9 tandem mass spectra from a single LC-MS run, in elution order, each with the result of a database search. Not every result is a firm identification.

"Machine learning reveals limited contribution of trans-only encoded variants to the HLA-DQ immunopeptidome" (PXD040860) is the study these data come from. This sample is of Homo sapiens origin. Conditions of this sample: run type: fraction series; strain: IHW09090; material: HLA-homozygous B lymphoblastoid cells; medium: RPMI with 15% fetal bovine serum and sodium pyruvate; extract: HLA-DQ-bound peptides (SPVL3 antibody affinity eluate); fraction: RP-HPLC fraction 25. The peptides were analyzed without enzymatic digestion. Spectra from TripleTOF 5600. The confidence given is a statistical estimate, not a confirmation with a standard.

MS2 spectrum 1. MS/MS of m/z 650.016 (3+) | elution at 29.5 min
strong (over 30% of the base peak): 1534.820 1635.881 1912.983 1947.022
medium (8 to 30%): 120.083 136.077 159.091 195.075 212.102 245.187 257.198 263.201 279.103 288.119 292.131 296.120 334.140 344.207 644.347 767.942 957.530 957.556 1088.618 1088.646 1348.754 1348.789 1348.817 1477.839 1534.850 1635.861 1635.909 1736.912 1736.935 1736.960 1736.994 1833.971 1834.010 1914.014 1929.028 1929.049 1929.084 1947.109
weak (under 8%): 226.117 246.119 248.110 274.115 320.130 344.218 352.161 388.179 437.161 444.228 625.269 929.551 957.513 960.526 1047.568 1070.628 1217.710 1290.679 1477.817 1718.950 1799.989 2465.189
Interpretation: NPTTGEFLGRTAKSWGLI - 90%
Theoretical neutral mass: 1947.0214 Da
Precursor neutral mass: 1947.026 Da
Assigned peaks: y15 at 1635.881 | y14 at 1534.850 | b2-NH3 at 195.075 | y12 at 1348.789 | b2 at 212.102 | Imm-F at 120.083 | y16 at 1736.935 | y17 at 1833.971 | y14²⁺ at 767.942 | precursor-NH3³⁺ at 644.347 | b3-NH3 at 296.120 | y10 at 1088.618 | int. GEF at 334.140 | Imm-W at 159.091 | int. TGE at 288.119 | y2 at 245.187 | y16-H2O at 1718.950 | int. SWGL at 444.228 | y13 at 1477.817 | y10-H2O at 1070.628

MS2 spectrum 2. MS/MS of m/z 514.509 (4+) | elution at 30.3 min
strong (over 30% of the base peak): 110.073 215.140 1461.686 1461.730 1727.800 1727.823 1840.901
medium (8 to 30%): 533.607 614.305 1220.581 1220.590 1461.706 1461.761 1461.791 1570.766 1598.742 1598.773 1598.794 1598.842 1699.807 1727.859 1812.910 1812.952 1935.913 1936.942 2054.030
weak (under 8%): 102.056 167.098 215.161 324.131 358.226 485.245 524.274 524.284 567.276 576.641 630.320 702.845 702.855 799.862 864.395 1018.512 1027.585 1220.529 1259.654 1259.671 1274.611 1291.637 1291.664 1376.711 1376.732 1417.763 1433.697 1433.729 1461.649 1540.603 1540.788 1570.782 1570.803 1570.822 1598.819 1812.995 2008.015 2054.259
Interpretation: SDNSFRRELDALGHELPV - 80%
Precursor neutral mass: 2054.007 Da
Assigned peaks: b16 at 1840.901 | b15 at 1727.800 | y2 at 215.140 | Imm-H at 110.073 | b13 at 1461.706 | b14 at 1598.773 | b16³⁺ at 614.305 | b10 at 1220.581 | a16 at 1812.910 | a15 at 1699.807 | b14³⁺ at 533.607 | Imm-E at 102.056 | b11 at 1291.637 | a13 at 1433.729 | b12²⁺ at 702.845 | b14²⁺ at 799.862 | a14 at 1570.782 | int. GHE at 324.131 | b11-NH3 at 1274.611 | b15²⁺ at 864.395

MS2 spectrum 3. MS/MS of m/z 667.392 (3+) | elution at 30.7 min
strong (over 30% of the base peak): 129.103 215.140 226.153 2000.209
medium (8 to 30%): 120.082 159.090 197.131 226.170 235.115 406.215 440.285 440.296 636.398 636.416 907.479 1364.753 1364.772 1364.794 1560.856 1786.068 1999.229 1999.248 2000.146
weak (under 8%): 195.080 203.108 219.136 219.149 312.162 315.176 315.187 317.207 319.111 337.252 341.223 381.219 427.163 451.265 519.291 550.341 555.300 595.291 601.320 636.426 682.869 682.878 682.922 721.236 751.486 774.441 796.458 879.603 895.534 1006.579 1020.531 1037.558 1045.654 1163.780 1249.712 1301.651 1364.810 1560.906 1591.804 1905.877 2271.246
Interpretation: (pyro)-QEWKIKLQVLDPVPKPV - 90%
Theoretical neutral mass: 1999.1506 Da
Precursor neutral mass: 1999.154 Da
Assigned peaks: y2 at 215.140 | precursor at 2000.146 | y6 at 636.416 | y4 at 440.285 | Imm-W at 159.090 | y2-H2O at 197.131 | b11 at 1364.753 | b15 at 1786.068 | b13 at 1560.856 | b10 at 1249.712 | b6 at 796.458 | b8 at 1037.558 | b11²⁺ at 682.878 | b8-NH3 at 1020.531 | int. LQV at 341.223 | b8²⁺ at 519.291 | b3 at 427.163

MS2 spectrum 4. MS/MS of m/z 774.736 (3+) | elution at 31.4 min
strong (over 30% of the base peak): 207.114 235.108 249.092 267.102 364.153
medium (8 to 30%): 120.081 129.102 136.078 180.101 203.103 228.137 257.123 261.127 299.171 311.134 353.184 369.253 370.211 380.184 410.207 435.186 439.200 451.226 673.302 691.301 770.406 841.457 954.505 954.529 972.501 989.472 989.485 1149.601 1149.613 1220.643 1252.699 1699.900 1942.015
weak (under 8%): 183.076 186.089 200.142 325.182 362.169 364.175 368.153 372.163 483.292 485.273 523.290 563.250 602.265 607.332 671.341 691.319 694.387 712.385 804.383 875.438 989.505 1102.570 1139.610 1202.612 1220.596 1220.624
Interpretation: SFEAQGALANIAVDKANLEIM(ox)T - 99%
Theoretical neutral mass: 2321.1573 Da
Precursor neutral mass: 2321.186 Da
Assigned peaks: a2 at 207.114 | y2 at 267.102 | b2 at 235.108 | y2-H2O at 249.092 | b3 at 364.153 | int. LAN at 299.171 | y2-CH4SO at 203.103 | b4 at 435.186 | int. AQG at 257.123 | Imm-F at 120.081 | y3 at 380.184 | b10 at 989.472 | int. IM(ox) at 261.127 | int. NI at 228.137 | int. QGAL at 370.211 | y10 at 1149.601 | b7-H2O at 673.302 | b7 at 691.301 | y19-NH3 at 1942.015 | y11 at 1220.624 | b5 at 563.250 | b8 at 804.383 | int. QG at 186.089 | b9 at 875.438 | int. KA at 200.142 | b11 at 1102.570 | b6-H2O at 602.265 | y3-H2O at 362.169 | y11-H2O at 1202.612

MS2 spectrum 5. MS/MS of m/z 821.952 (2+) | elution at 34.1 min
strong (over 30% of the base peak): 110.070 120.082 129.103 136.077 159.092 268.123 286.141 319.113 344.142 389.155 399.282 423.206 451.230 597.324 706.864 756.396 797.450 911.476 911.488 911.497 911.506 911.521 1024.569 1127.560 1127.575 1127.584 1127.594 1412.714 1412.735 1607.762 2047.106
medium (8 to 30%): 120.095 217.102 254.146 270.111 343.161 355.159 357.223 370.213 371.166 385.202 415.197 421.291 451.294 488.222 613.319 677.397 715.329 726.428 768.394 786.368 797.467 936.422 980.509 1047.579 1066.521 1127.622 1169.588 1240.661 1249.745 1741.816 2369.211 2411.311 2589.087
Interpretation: TPGSKAALANLCIGDVI - 99%
Theoretical neutral mass: 1641.8760 Da
Precursor neutral mass: 1641.889 Da
Assigned peaks: b11 at 1024.569 | b15²⁺ at 706.864 | b15 at 1412.714 | b9 at 797.450 | b10 at 911.497 | b16²⁺ at 756.396 | b12 at 1127.584 | b4 at 343.161 | b13 at 1240.661 | b7 at 613.319 | y4-H2O at 385.202

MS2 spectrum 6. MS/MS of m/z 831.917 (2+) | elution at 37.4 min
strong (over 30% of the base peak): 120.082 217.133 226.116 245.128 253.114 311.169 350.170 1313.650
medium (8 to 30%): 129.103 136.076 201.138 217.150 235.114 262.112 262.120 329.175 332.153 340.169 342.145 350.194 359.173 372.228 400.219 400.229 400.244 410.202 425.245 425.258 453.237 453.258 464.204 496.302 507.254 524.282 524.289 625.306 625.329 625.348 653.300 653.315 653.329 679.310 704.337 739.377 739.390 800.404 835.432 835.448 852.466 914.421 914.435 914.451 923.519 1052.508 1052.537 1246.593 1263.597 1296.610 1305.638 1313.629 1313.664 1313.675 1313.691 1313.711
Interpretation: LTNAPQGGLAEFNPFS - 99%
Theoretical neutral mass: 1661.8049 Da
Precursor neutral mass: 1661.819 Da
Assigned peaks: y3 at 350.170 | Imm-F at 120.082 | b13 at 1313.650 | y2 at 253.114 | b3-H2O at 311.169 | b11 at 1052.537 | b4 at 400.219 | b9-NH3 at 835.432 | b6 at 625.329 | y2-H2O at 235.114 | y12 at 1263.597 | a4 at 372.228 | y3-H2O at 332.153 | b3 at 329.175 | y12-NH3 at 1246.593 | b13-NH3 at 1296.610 | b8 at 739.377 | int. FNP at 359.173 | int. PQGGLA at 524.282 | y4 at 464.204 | b9 at 852.466

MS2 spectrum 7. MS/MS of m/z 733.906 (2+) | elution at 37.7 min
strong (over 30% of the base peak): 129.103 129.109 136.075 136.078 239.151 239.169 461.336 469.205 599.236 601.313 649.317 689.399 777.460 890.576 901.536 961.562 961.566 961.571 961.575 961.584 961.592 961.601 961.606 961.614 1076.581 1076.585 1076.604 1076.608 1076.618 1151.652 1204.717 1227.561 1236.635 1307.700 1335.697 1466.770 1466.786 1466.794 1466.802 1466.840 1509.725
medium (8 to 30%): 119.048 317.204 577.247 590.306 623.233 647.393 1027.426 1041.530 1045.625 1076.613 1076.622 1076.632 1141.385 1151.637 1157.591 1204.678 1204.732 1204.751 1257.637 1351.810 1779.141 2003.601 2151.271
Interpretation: DFKDALARVYGVI - 99%
Theoretical neutral mass: 1465.7929 Da
Precursor neutral mass: 1465.797 Da
Assigned peaks: y11 at 1204.717 | y10 at 1076.608 | a12 at 1307.700 | precursor at 1466.794 | b11 at 1236.635 | b12 at 1335.697 | y6-NH3 at 689.399 | y7 at 777.460 | y8 at 890.576 | Imm-Y at 136.075 | y9 at 961.584 | y12 at 1351.810 | b10²⁺ at 590.306 | b5 at 577.247

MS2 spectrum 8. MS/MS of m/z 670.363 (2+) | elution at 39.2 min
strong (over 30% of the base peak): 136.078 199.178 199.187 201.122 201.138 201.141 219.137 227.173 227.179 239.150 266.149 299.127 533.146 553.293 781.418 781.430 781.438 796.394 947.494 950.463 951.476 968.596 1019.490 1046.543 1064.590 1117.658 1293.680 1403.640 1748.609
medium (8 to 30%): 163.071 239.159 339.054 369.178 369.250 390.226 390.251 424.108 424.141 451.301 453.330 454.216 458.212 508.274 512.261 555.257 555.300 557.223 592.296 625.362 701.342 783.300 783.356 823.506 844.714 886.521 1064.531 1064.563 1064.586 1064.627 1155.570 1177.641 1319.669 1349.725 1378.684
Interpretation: IIYYLDPSVLSG - 99%
Theoretical neutral mass: 1338.7071 Da
Precursor neutral mass: 1338.711 Da
Assigned peaks: Imm-Y at 136.078 | a2 at 199.178 | b8-H2O at 947.494 | b4 at 553.293 | b2 at 227.173 | b9-H2O at 1046.543 | y9 at 950.463 | b6 at 781.418 | b3 at 390.251 | b10 at 1177.641 | y2 at 163.071 | b9 at 1064.563

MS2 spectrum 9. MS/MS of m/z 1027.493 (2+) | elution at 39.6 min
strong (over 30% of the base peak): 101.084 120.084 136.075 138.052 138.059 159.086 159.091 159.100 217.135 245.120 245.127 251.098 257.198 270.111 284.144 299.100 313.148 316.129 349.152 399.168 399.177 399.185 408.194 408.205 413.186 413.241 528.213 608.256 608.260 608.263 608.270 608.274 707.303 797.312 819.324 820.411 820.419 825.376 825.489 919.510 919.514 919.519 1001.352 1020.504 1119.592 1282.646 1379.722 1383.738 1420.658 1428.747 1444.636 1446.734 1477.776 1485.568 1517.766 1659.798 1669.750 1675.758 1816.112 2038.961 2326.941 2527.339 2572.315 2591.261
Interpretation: DPWEPFYVAGGKVPTFDE - 90%
Theoretical neutral mass: 2052.9469 Da
Precursor neutral mass: 2052.971 Da
Assigned peaks: Imm-Y at 136.075 | Imm-W at 159.091 | b3 at 399.168 | Imm-F at 120.084 | b13-H2O at 1428.747 | b4 at 528.213 | b13 at 1446.734 | y10 at 1020.504 | y5 at 608.256 | y11 at 1119.592 | y6 at 707.303 | y12 at 1282.646